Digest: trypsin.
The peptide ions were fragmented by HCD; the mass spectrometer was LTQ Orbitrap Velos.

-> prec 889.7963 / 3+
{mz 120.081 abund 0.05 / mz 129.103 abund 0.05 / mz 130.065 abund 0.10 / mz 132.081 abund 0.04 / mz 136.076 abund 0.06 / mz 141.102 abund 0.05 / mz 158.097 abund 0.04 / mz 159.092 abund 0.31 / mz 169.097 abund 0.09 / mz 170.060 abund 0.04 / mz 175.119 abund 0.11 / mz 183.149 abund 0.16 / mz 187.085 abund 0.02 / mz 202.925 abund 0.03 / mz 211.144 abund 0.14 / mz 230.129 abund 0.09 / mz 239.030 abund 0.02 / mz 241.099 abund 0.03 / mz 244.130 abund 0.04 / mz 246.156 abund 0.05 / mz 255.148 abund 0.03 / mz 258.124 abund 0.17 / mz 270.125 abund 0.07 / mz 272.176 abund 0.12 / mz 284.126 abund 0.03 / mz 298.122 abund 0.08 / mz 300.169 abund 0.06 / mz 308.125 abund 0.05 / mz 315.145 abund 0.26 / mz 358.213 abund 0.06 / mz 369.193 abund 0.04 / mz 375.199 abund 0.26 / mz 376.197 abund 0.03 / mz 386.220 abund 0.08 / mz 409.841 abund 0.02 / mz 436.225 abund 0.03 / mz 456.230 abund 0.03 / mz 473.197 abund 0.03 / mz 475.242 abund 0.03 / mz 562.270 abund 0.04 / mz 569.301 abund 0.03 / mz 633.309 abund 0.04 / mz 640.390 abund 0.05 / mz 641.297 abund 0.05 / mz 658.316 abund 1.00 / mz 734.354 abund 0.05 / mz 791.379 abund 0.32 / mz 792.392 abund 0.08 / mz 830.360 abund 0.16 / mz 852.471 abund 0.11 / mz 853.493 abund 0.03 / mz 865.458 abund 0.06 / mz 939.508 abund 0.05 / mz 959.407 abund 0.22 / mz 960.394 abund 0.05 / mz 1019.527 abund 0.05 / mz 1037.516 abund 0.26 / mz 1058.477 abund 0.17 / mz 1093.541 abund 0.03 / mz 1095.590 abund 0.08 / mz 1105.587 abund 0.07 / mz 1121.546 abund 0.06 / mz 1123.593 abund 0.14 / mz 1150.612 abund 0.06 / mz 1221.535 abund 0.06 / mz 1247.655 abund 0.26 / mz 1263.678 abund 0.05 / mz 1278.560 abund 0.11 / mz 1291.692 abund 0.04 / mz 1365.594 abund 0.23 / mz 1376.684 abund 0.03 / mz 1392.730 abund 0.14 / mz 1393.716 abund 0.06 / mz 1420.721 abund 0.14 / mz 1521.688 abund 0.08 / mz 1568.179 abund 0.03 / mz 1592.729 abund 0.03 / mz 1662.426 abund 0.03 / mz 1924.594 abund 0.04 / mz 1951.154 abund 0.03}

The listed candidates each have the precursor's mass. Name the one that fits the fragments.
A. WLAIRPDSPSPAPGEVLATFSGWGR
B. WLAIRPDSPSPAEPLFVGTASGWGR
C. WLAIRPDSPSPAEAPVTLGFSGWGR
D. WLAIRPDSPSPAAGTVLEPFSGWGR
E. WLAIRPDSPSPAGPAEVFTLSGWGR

Answer: B, WLAIRPDSPSPAEPLFVGTASGWGR. The number of matched b and y ions is 10 for A, 17 for B, 12 for C, 10 for D and 10 for E.

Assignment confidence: confident
Peak assignments:
* 120.081 = immonium F
* 159.092 = immonium W
* 175.119 = y1
* 272.176 = a2
* 300.169 = b2
* 358.213 = int(PLF)
* 475.242 = y4
* 562.270 = y5
* 633.309 = y6
* 640.390 = b5
* 734.354 = y7
* 791.379 = y8
* 852.471 = b7
* 939.508 = b8
* 1019.527 = b9-NH3
* 1037.516 = y10
* 1095.590 = a10
* 1105.587 = b10-H2O
* 1123.593 = b10
* 1150.612 = y11
* 1247.655 = y12
* 1263.678 = a12
* 1291.692 = b12
* 1376.684 = y13
* 1392.730 = a13
* 1420.721 = b13
Likely also present: WAGVSGYVEGDPADAER (2+, m/z 889.90): b2 258.124, b3 315.145, y3 375.199, y6 658.316, y8 830.360, y9 959.407, y10 1058.477, y11 1221.535, y12 1278.560, y13 1365.594, y15 1521.688